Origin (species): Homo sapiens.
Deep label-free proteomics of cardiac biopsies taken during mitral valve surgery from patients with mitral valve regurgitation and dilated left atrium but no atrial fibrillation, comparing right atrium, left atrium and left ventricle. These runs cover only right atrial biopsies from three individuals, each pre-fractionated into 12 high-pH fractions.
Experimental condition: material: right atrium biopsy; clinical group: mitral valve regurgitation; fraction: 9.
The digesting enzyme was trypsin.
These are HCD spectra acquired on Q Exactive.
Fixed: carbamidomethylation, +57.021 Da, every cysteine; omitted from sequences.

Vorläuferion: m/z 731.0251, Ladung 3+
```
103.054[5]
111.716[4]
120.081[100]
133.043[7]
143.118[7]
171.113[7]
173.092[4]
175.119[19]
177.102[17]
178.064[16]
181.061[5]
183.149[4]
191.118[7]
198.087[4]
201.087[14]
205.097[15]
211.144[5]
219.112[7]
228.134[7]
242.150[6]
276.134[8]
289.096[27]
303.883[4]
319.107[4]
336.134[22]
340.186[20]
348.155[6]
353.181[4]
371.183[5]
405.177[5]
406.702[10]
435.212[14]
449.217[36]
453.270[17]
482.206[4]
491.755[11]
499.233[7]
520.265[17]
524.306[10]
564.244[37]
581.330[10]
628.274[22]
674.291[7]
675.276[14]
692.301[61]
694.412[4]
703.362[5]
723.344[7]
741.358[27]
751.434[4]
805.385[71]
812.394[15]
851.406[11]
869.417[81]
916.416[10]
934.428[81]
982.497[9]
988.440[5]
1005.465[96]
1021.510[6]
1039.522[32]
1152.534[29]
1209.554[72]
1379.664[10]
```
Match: not identified
Neutral mass: 2190.053 Da